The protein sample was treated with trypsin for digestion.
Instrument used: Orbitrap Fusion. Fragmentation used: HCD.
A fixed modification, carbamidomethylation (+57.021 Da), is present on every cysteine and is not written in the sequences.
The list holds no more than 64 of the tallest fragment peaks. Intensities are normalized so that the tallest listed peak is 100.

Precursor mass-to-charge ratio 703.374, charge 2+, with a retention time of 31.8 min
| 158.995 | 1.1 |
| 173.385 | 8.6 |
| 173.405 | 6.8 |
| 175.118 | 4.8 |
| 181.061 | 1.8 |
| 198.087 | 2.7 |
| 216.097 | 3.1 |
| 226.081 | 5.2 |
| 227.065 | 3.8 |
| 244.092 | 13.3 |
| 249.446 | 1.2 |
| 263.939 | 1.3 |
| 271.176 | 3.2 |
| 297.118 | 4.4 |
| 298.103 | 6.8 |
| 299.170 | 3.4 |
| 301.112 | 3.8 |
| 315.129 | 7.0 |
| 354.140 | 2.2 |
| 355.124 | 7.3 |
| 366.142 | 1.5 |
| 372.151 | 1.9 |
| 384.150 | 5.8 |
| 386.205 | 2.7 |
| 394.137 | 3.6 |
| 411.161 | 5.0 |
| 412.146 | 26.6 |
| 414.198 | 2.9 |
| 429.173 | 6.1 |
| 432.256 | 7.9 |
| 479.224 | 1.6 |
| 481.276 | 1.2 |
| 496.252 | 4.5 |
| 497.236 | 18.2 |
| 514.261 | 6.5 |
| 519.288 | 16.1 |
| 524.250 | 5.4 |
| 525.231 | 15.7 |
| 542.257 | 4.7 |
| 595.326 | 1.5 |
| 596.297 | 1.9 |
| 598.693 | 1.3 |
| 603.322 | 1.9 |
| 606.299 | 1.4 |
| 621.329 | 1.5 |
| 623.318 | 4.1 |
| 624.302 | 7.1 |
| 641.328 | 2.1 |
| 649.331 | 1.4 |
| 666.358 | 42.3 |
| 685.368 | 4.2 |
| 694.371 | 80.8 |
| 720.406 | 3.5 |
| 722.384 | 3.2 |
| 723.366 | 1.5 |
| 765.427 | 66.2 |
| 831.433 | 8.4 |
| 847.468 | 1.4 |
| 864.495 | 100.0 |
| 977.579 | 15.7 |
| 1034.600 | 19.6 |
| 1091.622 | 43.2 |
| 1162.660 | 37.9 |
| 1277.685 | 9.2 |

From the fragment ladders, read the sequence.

Precursor record: m/z 703.374 | charge 2+ | neutral mass 1404.733 Da.

From a start of water plus a proton (19.018), the y ions read from the C-terminal end:
y1 175.118: +156.100 = R
y? 432.256: +257.138 = a gap that may be E + K, or R + T (this step gives no order)
y? 519.288: +87.032 = S
y? 666.358: +147.070 = F
y? 765.427: +99.069 = V
y? 864.495: +99.068 = V
y? 977.579: +113.084 = L/I
y? 1034.600: +57.021 = G
y? 1091.622: +57.022 = G
y? 1162.660: +71.038 = A
y? 1277.685: +115.025 = D
What remains between the final y ion and the whole peptide (MH+)? 128.06 = Q

b series | from N-terminus | start H+ (1.007):
b2 244.092: +243.085 = a gap that may be D + Q, or E + N, or G + W (this step gives no order)
b3 315.129: +71.037 = A
b4 372.151: +57.022 = G
b5 429.173: +57.022 = G
b6 542.257: +113.084 = L/I
b7 641.328: +99.071 = V

Partial sequence: QDAGGLVVFS<257.138>R. Read L as L or I.

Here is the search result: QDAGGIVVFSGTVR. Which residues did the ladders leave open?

GTV weighs 257.138, for the gap of 257.138.
Total: 1404.736 Da calculated, 1404.733 Da from the precursor.

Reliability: confident, 99%
Marked peaks:
  175.118 y1
  216.097 a2
  226.081 b2-H2O
  227.065 b2-NH3
  244.092 b2
  297.118 b3-H2O
  298.103 b3-NH3
  299.170 int(AGGI)
  301.112 int(DAGG)
  315.129 b3
  354.140 b4-H2O
  355.124 b4-NH3
  372.151 b4
  411.161 b5-H2O
  412.146 b5-NH3
  429.173 b5
  432.256 y4
  514.261 a6
  519.288 y5
  524.250 b6-H2O
  525.231 b6-NH3
  542.257 b6
  623.318 b7-H2O
  624.302 b7-NH3
  641.328 b7
  649.331 y6-NH3
  666.358 y6
  694.371 precursor-H2O++
  722.384 b8-H2O
  723.366 b8-NH3
  765.427 y7
  847.468 y8-NH3
  864.495 y8
  977.579 y9
  1034.600 y10
  1091.622 y11
  1162.660 y12
  1277.685 y13